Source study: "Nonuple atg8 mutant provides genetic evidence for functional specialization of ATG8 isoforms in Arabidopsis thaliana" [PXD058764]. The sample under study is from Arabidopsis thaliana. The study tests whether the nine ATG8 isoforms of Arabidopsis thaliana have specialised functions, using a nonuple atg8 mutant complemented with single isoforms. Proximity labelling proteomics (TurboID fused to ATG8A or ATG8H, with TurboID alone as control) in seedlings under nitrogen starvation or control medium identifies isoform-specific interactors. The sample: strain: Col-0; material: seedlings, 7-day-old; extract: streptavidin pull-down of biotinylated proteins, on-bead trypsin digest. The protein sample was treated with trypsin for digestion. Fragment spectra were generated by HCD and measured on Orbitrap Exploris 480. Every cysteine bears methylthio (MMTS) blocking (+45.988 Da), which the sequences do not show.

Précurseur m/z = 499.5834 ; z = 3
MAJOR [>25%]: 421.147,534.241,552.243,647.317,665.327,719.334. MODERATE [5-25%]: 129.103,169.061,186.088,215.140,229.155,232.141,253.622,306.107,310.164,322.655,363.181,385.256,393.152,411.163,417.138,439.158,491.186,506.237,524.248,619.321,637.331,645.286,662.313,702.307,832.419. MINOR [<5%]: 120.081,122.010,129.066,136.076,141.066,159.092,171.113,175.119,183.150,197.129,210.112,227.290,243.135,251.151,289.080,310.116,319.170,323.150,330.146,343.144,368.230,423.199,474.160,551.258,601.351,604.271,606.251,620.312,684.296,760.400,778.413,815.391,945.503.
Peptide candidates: {"EGDHIIIGQCRPL": "about even", "EGDHLIIGQCRPL": "about even"}
I/L variants: identical fragment masses.
Precursor neutral mass: 1495.728 Da
Interpreted peaks, taking the likeliest candidate:
719.334: y6
647.317: b6-H2O
552.243: b5
665.327: b6
421.147: b4-H2O
702.307: y6-NH3
662.313: y5
439.158: b4
832.419: y7
524.248: a5
229.155: y2
645.286: y5-NH3
491.186: internal-GQCR
385.256: y3
186.088: internal-GQ
411.163: a4
637.331: a6
306.107: internal-CR
169.061: b2-H2O
815.391: y7-NH3
760.400: b7-H2O
945.503: y8
310.116: internal-GDH
423.199: internal-GDHI
368.230: y3-NH3
778.413: b7
251.151: internal-HI
323.150: y5-NH3²⁺
171.113: internal-IG